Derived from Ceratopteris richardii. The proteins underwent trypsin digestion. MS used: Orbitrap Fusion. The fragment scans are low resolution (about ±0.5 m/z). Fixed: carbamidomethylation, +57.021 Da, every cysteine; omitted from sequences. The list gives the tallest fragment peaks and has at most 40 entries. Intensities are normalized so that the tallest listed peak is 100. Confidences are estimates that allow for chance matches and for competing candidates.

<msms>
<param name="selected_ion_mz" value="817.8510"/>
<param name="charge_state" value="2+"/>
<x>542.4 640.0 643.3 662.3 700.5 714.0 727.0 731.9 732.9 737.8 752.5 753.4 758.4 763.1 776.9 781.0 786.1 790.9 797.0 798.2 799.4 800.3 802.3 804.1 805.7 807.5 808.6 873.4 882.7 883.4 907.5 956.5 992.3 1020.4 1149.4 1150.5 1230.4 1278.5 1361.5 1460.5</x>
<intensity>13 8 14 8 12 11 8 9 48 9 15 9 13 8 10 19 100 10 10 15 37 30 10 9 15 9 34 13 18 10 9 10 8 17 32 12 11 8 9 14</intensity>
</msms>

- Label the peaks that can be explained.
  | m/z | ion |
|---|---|
| 542.4 | y4 |
| 643.3 | y5 +T |
| 758.4 | y6 +D |
| 873.4 | y7 +D |
| 1020.4 | y8 +M[Oxidation] |
| 1149.4 | y9 +E |
| 1278.5 | y10 +E |
| 640.0 | y10++ |
| 732.9 | y11++ +W |
| 992.3 | b8 |
| 1230.4 | b10 +TH |
| 1361.5 | b11 +M |
| 1460.5 | b12 +V |
| 808.6 | p-H2O++ |
| 1150.5 | y9 isotope |

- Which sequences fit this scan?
  GLWEEM[Oxidation]DDTHMVR, probability 99%

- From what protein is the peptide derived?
  Uncharacterized protein (KP509_01G069000, A0A8T2VLQ6), residues 154 to 166 (not unique: other genes encoding it, 1).

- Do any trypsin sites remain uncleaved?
  Zero.

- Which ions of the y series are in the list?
  y4, y5, y6, y7, y8, y9, y10 and y11.

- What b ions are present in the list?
  b8, b10, b11 and b12.